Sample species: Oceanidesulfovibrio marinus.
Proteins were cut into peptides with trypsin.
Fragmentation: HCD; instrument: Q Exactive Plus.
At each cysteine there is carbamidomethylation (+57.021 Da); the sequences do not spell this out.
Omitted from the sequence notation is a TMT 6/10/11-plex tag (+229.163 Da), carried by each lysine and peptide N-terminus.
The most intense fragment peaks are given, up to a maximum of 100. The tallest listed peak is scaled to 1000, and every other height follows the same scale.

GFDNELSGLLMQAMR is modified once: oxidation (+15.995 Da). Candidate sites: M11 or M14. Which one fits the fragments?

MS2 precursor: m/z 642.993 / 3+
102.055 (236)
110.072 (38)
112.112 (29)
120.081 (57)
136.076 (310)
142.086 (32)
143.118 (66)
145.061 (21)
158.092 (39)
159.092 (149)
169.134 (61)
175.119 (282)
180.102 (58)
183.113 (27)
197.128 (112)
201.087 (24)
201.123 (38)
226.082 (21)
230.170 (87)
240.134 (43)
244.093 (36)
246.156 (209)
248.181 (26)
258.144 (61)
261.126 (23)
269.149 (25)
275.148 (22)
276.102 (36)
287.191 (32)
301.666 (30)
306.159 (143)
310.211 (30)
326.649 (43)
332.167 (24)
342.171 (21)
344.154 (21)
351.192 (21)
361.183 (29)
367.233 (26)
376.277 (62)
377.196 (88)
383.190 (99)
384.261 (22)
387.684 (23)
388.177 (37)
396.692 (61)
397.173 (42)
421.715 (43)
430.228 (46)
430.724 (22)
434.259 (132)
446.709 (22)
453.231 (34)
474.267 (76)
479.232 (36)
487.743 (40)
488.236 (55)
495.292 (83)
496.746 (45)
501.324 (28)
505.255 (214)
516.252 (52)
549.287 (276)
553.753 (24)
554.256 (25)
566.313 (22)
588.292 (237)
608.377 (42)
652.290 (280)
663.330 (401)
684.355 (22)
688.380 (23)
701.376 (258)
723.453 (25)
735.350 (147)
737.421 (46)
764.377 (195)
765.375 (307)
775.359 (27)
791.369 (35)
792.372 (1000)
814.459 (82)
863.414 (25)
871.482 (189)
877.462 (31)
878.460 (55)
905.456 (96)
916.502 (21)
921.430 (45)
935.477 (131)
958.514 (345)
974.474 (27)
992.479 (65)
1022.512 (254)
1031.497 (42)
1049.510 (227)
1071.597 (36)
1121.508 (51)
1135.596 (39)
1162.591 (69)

The modification is located at M11, i.e. GFDNELSGLLM[+15.9949]QAMR. What is seen for y2+ at 306.159, y3+ at 377.196 and y4+ at 505.255 fits M11 and does not fit M14.

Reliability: very strong
Fragment ions: {"b5+": 792.37, "b4+": 663.33, "y9-CH4SO+": 958.51, "y6+": 765.38, "y1+": 175.12, "y5+": 652.29, "b3+": 549.29, "y6-CH4SO+": 701.38, "y9+": 1022.51, "y5-CH4SO+": 588.29, "immonium E": 102.06, "b8+": 1049.51, "y4+": 505.26, "a5+": 764.38, "y8-CH4SO+": 871.48, "y2+": 306.16, "b2+": 434.26, "y8+": 935.48, "y6++": 383.19, "b6+": 905.46, "y3+": 377.20, "whole tag": 230.17, "y7-CH4SO+": 814.46, "b9+": 1162.59, "b7+": 992.48, "int LSG": 258.14, "immonium F": 120.08, "y7+": 878.46, "y5++": 326.65, "int LSG-H2O": 240.13, "b8-H2O+": 1031.50, "y10+": 1135.60, "y1-NH3+": 158.09, "int LS": 201.12, "int NE": 244.09, "y10-CH4SO+": 1071.60, "int M[+15.9949]Q": 276.10, "b1+": 287.19, "a6+": 877.46, "int LS-H2O": 183.11, "b7-H2O+": 974.47, "int LM[+15.9949]": 261.13, "int SG": 145.06, "int NE-H2O": 226.08, "y6-CH4SO++": 351.19}